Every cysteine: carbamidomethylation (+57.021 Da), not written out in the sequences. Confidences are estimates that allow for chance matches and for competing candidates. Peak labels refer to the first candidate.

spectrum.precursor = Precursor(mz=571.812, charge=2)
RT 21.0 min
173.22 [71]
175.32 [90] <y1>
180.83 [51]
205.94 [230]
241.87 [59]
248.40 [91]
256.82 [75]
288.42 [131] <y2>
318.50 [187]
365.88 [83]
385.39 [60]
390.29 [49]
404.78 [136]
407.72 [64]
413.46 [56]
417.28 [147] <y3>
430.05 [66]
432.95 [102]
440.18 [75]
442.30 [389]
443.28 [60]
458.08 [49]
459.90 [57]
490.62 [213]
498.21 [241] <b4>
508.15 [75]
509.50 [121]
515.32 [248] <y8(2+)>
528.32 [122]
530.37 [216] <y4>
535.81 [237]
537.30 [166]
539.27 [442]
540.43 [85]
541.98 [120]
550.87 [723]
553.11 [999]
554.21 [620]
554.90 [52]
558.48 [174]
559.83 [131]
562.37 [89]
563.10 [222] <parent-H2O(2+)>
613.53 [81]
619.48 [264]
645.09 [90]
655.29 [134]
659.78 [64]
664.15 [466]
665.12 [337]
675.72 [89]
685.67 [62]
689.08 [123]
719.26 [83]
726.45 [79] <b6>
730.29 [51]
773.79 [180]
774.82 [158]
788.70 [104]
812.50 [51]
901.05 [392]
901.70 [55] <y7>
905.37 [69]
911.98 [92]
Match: LQQQDIELR (prob. 99%)
Modified residues: none; Theoretical neutral mass: 1141.6091 Da; Source protein: Ribonucleoside-triphosphate reductase class III catalytic subunit (C8U37_11194, A0A2T5IJN1)

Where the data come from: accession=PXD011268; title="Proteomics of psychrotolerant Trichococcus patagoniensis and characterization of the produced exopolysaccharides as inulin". organism=Trichococcus patagoniensis. Sample details: strain: DSM 18806T; material: cells; treatment: growth at 30 °C; extract: French press lysate, in-gel tryptic digest; fraction: gel slice a. enzyme=trypsin. Which instrument and fragmentation? LTQ Orbitrap and CID. Fragments were measured at unit resolution, so match them within 0.5 m/z.